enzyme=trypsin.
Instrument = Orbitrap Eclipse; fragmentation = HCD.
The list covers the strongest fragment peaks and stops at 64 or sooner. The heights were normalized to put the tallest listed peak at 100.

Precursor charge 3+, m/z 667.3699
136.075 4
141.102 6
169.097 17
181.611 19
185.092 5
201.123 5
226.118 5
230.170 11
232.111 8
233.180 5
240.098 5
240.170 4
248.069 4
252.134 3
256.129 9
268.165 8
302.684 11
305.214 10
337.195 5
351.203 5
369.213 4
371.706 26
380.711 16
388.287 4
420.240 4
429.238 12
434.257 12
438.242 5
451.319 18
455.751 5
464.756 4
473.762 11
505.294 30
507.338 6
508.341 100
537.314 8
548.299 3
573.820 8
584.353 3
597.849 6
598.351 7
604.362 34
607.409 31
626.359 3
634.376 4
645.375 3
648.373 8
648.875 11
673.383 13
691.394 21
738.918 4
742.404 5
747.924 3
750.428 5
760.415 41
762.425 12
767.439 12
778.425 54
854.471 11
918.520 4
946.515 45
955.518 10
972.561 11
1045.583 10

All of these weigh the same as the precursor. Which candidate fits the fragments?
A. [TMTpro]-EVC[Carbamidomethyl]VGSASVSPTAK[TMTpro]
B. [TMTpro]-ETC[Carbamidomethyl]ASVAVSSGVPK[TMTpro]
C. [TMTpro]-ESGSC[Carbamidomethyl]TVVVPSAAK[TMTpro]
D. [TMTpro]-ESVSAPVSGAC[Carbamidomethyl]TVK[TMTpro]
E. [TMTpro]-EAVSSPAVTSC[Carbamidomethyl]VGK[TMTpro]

[TMTpro]-EAVSSPAVTSC[Carbamidomethyl]VGK[TMTpro] (E).

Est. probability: 99%
Fragment ions: 451.319 (y1); 508.341 (y2); 607.409 (y3); 767.439 (y4); 854.471 (y5); 955.518 (y6); 434.257 (b1); 505.294 (b2); 604.362 (b3); 691.394 (b4); 778.425 (b5); 946.515 (b7); 1045.583 (b8); 673.383 (b4-H2O); 760.415 (b5-H2O); 750.428 (a5); 918.520 (a7); 141.102 (PA-CO internal); 169.097 (PA internal); 185.092 (SP internal); 201.123 (VT internal); 248.069 (SC[Carbamidomethyl] internal); 256.129 (SPA internal); 268.165 (PAV internal); 369.213 (PAVT internal); 305.214 (tag ion)